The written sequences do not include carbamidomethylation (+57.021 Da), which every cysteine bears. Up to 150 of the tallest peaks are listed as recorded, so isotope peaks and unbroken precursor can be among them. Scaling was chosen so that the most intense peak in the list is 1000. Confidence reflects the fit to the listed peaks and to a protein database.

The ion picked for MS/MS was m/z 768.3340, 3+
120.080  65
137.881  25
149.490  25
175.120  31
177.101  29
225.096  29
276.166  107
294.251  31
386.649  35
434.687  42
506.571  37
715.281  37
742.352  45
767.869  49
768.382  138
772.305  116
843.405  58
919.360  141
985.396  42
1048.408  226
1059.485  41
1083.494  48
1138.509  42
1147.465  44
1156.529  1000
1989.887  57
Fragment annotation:
mz,ion
120.080,imm F
175.120,y(1)+
225.096,b(2)+
276.166,y(2)+
386.649,b(7)++
715.281,b(6)+
742.352,y(6)+
772.305,b(7)+
843.405,y(7)+
919.360,b(8)+
1048.408,b(9)+
1059.485,y(9)+
1138.509,y(10)-H2O+
1147.465,b(10)+
1156.529,y(10)+
Best match: SHVEDM[+15.9949]GFEVPTDTAEHETR, probability 99%
Chemical formula: C95H143N27O38S | Theoretical neutral mass: 2301.9808 Da | Precursor mass error: -0.3 ppm | Share of listed intensity explained: 79% | Cleavages seen: 11 of 19 | Protein's organism: Trichoplusia ni | Observed mass: 2301.980 Da

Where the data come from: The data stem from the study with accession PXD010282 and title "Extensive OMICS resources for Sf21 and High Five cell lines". Species listed for the study: Spodoptera frugiperda and Trichoplusia ni. Digestion enzyme: trypsin. Fragments with a clear isotope pattern were recalculated as singly charged ions.